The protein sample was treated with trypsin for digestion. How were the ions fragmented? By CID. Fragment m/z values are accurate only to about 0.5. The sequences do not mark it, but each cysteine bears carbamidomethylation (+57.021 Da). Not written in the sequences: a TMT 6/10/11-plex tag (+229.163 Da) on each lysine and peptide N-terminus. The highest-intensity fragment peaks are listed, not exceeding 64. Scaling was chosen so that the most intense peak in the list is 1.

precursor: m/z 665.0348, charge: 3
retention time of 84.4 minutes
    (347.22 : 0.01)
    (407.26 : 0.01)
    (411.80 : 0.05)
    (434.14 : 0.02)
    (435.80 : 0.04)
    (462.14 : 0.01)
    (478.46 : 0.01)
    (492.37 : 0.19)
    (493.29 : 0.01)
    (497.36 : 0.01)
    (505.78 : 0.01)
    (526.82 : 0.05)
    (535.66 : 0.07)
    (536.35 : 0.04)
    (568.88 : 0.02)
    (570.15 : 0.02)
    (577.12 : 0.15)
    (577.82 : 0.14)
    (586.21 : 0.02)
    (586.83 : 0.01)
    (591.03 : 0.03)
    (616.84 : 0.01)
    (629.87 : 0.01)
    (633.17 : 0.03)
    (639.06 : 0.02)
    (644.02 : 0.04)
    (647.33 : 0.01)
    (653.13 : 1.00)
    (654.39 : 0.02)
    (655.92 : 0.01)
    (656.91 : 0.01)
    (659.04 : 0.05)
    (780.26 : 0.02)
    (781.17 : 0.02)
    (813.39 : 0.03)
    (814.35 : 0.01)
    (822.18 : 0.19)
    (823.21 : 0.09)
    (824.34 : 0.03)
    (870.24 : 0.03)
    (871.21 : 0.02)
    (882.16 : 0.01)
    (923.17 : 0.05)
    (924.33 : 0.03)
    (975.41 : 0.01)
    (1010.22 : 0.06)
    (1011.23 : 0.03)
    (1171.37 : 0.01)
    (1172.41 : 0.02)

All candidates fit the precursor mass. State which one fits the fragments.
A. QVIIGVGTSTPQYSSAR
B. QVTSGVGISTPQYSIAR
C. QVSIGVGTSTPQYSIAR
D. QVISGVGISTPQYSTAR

D

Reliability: 99%
Ion assignments:
* 822.18 = y7
* 923.17 = y8
* 1010.22 = y9
* 813.39 = b6
* 870.24 = b7
* 492.37 = b8^2
* 535.66 = b9^2
* 586.21 = b10^2
* 639.06 = b4-H2O
* 526.82 = b9-H2O^2
* 577.12 = b10-H2O^2
* 659.04 = p-H2O^3
* 814.35 = b6+i
* 823.21 = y7+i
* 871.21 = b7+i
* 924.33 = y8+i
* 1011.23 = y9+i